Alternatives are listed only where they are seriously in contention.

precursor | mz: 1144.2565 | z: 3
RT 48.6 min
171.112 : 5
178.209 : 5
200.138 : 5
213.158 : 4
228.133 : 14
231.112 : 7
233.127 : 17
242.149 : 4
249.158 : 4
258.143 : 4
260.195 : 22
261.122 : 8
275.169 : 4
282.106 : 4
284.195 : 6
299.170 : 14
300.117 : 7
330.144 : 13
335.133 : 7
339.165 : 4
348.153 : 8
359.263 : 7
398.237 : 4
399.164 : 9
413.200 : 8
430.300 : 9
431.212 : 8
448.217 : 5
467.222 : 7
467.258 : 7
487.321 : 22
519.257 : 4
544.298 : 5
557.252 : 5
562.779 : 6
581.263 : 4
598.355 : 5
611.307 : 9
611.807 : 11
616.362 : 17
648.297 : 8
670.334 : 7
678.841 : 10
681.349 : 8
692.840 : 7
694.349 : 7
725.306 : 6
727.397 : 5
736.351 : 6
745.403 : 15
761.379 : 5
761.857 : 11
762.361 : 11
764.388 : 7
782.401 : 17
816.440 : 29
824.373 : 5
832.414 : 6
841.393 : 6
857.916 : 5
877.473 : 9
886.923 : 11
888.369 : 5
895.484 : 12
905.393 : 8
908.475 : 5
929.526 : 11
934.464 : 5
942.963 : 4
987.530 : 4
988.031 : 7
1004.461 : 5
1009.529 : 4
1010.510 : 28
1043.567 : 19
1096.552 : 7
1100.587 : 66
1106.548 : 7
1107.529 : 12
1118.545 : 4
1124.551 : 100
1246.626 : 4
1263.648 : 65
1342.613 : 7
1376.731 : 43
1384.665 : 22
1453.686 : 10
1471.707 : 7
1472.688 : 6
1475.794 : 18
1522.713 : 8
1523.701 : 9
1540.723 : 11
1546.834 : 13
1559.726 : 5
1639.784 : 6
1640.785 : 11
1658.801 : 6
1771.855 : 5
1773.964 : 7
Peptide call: DTTIIHTIDNPYSSVGGLAVLYGNLAEEGAVIK - 0.99
Theoretical neutral mass: 3429.7668 Da
Explained intensity: 77%
Bonds covered: 27 of 32
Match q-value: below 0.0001
From protein: Dihydroxy-acid dehydratase (ilvD, A5FEX8)
Location: 364-396
Measured neutral mass: 3429.748 Da
Order taken from the database: D1-I4, S14-V15, I32-K33
Peaks accounted for: 260.195 = y2; 359.263 = y3; 430.300 = y4; 487.321 = y5; 616.362 = y6; 745.403 = y7; 816.440 = y8; 929.526 = y9; 1043.567 = y10; 1100.587 = y11; 1263.648 = y12; 1376.731 = y13; 1475.794 = y14; 1546.834 = y15; 1773.964 = y18; 431.212 = b4; 544.298 = b5; 681.349 = b6; 782.401 = b7; 895.484 = b8; 1010.510 = b9; 1124.551 = b10; 562.779 = b10++; 611.307 = b11++; 1384.665 = b12; 692.840 = b12++; 1471.707 = b13; 736.351 = b13++; 857.916 = b16++; 1771.855 = b17; 942.963 = b18++; 598.355 = y6-H2O; 727.397 = y7-H2O; 1246.626 = y12-NH3; 300.117 = b3-H2O; 413.200 = b4-H2O; 764.388 = b7-H2O; 877.473 = b8-H2O; 1106.548 = b10-H2O; 1107.529 = b10-NH3; 1453.686 = b13-H2O; 1540.723 = b14-H2O; 1639.784 = b15-H2O; 1096.552 = a10; 171.112 = internal GL; 200.138 = internal NL-CO; 213.158 = internal VL; 228.133 = internal NL; 233.127 = internal PY-CO; 242.149 = internal GLA; 261.122 = internal PY; 284.195 = internal LAV; 299.170 = internal NLA; 330.144 = internal PYS-H2O; 335.133 = internal YGN; 348.153 = internal PYS; 448.217 = internal LYGN; 467.222 = internal HTID; 611.807 = b11++ 13C; 1640.785 = b15-H2O 13C

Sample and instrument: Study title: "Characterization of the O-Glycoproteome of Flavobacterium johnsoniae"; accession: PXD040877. Taxonomy: Flavobacterium johnsoniae UW101. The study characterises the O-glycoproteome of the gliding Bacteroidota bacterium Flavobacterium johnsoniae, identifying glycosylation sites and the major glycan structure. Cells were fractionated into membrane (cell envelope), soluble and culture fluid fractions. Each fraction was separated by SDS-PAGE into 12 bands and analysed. The sample: strain: UW101; material: soluble fraction; extract: SDS-PAGE gel bands, trypsin digest. enzyme=trypsin. The instrument used was Orbitrap Fusion Lumos.